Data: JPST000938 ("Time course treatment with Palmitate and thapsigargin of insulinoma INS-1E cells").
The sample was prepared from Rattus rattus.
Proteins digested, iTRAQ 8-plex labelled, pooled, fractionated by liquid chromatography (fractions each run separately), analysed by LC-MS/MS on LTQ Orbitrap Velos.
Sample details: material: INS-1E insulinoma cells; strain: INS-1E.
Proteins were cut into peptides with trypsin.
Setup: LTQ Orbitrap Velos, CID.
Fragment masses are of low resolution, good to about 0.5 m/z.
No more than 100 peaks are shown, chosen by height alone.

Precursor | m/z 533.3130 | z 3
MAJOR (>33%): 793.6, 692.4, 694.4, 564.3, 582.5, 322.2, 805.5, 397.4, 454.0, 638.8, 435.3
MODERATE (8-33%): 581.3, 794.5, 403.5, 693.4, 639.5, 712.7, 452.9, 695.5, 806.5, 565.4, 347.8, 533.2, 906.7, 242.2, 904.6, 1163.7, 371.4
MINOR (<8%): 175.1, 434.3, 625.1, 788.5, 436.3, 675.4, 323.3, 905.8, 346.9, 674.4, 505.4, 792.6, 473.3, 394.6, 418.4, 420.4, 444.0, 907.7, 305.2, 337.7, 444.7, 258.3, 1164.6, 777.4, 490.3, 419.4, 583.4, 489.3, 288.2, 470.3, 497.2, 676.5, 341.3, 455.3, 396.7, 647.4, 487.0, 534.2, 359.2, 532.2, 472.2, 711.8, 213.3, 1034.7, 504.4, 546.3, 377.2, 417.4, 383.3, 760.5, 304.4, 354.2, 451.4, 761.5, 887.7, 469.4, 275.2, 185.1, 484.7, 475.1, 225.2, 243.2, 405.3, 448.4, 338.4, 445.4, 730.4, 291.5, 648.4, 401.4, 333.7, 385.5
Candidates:
1. (+304.21)-EFLVLQEIFR - confident, 99%
Mods: an iTRAQ 8-plex tag on the N-terminus | Chemical formula: C69[13C]7H120N17[15N]O19 | Calculated monoisotopic mass: 1596.9182 Da | Backbone bonds with an ion: 9 of 9 | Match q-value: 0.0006 | Neutral mass: 1596.917 Da | Residues whose order the peaks leave open: none
Peak labels:
175.1 y1
305.2 y2-NH3
322.2 y2
346.9 y5++
347.8 b3++
397.4 b4++
403.5 y6++
434.3 b1
435.3 y3
436.3 y3 13C
452.9 y7++
454.0 b5++
564.3 y4
565.4 y4 13C
581.3 b2
582.5 b7++
638.8 b8++
674.4 y5-H2O
675.4 y5-NH3
692.4 y5
693.4 y5 13C
694.4 b3
695.5 b3 13C
712.7 b9++
788.5 y6-NH3
793.6 b4
794.5 b4 13C
805.5 y6
806.5 y6 13C
904.6 y7
905.8 y7 13C
906.7 b5
907.7 b5 13C
1034.7 b6
1163.7 b7